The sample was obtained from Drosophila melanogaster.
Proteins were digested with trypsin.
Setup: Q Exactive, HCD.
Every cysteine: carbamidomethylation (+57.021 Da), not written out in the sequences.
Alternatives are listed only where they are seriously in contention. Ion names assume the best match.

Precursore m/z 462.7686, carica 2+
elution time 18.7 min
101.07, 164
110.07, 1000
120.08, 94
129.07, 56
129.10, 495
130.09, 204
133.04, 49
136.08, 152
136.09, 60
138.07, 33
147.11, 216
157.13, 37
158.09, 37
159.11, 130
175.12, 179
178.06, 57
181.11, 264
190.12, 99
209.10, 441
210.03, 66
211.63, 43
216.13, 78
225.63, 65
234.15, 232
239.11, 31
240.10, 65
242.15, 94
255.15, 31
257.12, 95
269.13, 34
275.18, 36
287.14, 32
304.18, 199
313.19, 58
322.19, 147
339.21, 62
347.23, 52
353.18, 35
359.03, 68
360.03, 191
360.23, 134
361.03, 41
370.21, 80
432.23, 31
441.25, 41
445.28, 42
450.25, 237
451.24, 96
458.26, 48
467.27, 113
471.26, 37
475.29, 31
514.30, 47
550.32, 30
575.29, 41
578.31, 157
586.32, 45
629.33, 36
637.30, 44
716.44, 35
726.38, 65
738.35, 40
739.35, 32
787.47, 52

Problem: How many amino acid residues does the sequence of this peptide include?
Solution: 8 residues in total.

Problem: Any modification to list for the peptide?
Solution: No modification to report.

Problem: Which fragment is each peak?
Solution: y(1)+ 147.11, y(2)+ 234.15, y(3)+ 347.23, y(4)+ 475.29, y(6)+ 716.44, y(7)+ 787.47, b(2)+ 209.10, b(3)+ 322.19, b(4)+ 450.25, b(4)++ 225.63, b(5)+ 578.31, y(1)-H2O+ 129.10, y(1)-NH3+ 130.09, y(2)-H2O+ 216.13, y(4)-NH3+ 458.26, y(5)-NH3+ 586.32, b(3)-H2O+ 304.18, b(4)-H2O+ 432.23, a(2)+ 181.11, internal-LQ 242.15, internal-QQ 257.12, internal-ALQ 313.19, internal-LQQ 370.21, internal-ALQQ 441.25, Q immonium 101.07, H immonium 110.07

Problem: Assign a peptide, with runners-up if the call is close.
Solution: HALQQLSK
Est. probability: 99%

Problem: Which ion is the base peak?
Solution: At m/z 110.07: H immonium, corresponding to the immonium ion of histidine.